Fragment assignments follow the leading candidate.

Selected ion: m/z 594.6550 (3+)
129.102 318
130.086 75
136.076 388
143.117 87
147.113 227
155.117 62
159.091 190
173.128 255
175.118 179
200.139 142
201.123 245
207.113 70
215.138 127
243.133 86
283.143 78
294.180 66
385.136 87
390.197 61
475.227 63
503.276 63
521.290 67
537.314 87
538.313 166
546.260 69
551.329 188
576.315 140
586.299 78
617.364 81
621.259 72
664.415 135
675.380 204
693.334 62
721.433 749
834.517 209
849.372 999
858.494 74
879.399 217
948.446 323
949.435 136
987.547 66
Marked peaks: 129.102 y1-H2O, 130.086 y1-NH3, 136.076 immonium Y, 147.113 y1, 215.138 internal-LT, 521.290 y13^3, 551.329 y4, 621.259 b5, 664.415 y5, 721.433 y6, 834.517 y7, 849.372 b7, 948.446 b8
Rank 1: YGREDLDVLGLTFRK (very high, 99%)
Modified residues: none
Theoretical neutral mass: 1780.9472 Da
Matched intensity: 55%
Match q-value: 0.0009
Neutral mass: 1780.943 Da

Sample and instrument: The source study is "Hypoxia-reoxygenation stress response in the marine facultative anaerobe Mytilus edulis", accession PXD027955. The sample was prepared from Mytilus edulis. Conditions of this sample: material: digestive gland mitochondria; extract: phosphoprotein enrichment; treatment: hypoxia-reoxygenation (10 min anoxia, 15 min reoxygenation). Cleavage enzyme: trypsin. Recorded on Q Exactive.